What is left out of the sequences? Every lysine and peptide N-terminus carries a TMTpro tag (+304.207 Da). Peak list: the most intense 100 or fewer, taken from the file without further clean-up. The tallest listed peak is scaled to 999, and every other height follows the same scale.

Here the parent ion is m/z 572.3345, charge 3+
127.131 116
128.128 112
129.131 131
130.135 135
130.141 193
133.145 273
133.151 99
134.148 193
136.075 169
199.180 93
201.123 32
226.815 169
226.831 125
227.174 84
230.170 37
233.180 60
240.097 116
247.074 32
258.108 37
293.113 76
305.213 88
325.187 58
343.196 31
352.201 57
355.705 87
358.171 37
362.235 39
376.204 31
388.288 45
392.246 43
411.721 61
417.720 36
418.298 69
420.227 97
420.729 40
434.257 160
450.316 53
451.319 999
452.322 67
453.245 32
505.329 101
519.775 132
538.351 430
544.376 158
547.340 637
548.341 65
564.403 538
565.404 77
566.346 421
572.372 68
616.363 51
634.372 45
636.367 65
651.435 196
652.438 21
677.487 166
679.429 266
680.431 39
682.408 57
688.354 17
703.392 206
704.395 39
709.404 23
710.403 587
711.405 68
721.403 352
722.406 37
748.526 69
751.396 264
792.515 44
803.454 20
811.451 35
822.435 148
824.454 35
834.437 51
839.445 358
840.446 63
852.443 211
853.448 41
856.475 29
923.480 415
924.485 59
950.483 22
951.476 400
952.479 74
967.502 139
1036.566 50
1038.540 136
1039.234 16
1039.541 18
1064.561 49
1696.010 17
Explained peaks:
mz,ion
451.319,y1
538.351,y2
951.476,b6
133.145,reporter ion
751.396,b4
651.435,y3
130.141,reporter ion
134.148,reporter ion
822.435,b5
130.135,reporter ion
129.131,reporter ion
127.131,reporter ion
128.128,reporter ion
505.329,b2
133.151,reporter ion
305.213,tag ion
952.479,b6+i
452.322,y1+i
636.367,b3
1064.561,b7
392.246,b1
652.438,y3+i
Candidate sequences: {"SLMDAEIISK": "near certain, 99%"}
Molecular formula: C63[13C]14H133N13[15N]4O23S | Monoisotopic mass: 1713.9832 Da | Mass error: -0.9 ppm | Explained intensity: 35% | From protein: Survival protein SurA (surA, Q6MRQ7) | Observed mass: 1713.982 Da
Probable second peptide in the scan: IESSMAIIDK (3+, m/z 572.34): b2 547.340, y2 566.346, b3 634.372, y3 679.429, b4 721.403, y4 792.515, b5 852.443, b6 923.480, b7 1036.566

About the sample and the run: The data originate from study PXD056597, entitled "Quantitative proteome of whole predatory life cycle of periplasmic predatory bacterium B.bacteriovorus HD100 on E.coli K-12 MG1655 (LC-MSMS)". Sample origin: Bdellovibrio bacteriovorus HD100. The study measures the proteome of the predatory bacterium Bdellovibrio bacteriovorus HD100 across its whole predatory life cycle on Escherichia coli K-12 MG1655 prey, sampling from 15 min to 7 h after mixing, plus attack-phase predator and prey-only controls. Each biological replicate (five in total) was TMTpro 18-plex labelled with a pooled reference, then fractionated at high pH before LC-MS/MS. Sample conditions: strain: HD100 and K-12 MG1655; material: cell pellet; genotype: wild type; medium: Ca/HEPES buffer. Enzyme used for proteolysis: trypsin. What were the spectra measured on? Orbitrap Fusion Lumos.